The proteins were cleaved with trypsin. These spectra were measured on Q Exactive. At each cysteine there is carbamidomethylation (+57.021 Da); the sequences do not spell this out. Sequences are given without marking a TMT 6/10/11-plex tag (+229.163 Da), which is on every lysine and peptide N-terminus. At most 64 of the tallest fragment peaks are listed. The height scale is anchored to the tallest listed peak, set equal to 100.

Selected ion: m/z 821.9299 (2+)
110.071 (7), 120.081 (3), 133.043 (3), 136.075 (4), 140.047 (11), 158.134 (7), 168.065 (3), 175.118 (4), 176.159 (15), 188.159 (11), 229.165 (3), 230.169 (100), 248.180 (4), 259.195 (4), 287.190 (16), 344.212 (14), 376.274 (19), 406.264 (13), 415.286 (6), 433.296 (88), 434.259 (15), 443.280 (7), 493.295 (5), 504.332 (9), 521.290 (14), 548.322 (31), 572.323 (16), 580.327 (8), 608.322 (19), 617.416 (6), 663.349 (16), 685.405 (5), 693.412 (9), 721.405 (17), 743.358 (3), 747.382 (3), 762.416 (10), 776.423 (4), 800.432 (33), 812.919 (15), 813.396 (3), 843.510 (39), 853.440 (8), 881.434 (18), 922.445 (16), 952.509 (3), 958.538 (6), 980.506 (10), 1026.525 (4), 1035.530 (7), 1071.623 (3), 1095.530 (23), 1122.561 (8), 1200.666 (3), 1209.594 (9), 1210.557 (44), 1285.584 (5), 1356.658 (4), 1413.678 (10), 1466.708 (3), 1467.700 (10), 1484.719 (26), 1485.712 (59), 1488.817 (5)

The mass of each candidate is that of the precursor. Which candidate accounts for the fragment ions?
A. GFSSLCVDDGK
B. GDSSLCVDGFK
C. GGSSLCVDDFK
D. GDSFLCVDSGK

Option A, GFSSLCVDDGK. Count of matched b and y ions: 19 for A, 3 for B, 4 for C and 5 for D.

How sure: 0.99
Explained peaks:
376.274,y1
433.296,y2
548.322,y3
663.349,y4
762.416,y5
922.445,y6
1035.530,y7
1122.561,y8
1209.594,y9
1356.658,y10
287.190,b1
434.259,b2
521.290,b3
608.322,b4
721.405,b5
881.434,b6
980.506,b7
1095.530,b8
1210.557,b9
415.286,y2-H2O
259.195,a1
406.264,a2
493.295,a3
580.327,a4
693.412,a5
853.440,a6
952.509,a7
812.919,parent-H2O^2
120.081,imm F
133.043,imm C(cam)
230.169,intact tag